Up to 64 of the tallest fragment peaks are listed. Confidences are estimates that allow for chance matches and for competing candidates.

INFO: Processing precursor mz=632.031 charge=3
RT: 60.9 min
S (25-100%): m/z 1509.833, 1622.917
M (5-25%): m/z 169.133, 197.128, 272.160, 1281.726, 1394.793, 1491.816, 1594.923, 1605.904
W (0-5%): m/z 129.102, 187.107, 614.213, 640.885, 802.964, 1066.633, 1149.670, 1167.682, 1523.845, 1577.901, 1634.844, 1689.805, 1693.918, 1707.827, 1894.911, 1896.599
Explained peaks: 169.133 internal PV-CO | 197.128 internal PV | 272.160 y3 | 640.885 b12^2+ | 802.964 b15-H2O^2+ | 1066.633 b10 | 1149.670 b11-H2O | 1167.682 b11 | 1491.816 b14-H2O | 1509.833 b14 | 1594.923 a15 | 1605.904 b15-NH3 | 1622.917 b15
Top candidate: IDGKGVLRQVTINDLPVG
Estimated probability: 0.90
Mods: none
Explained intensity: 86%
Cleavages seen: 5 of 17
Organism: Bos taurus
Precursor neutral mass: 1893.071 Da

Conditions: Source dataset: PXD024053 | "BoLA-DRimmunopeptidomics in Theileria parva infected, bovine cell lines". Organism of origin: Bos taurus. The peptides were analyzed without enzymatic digestion.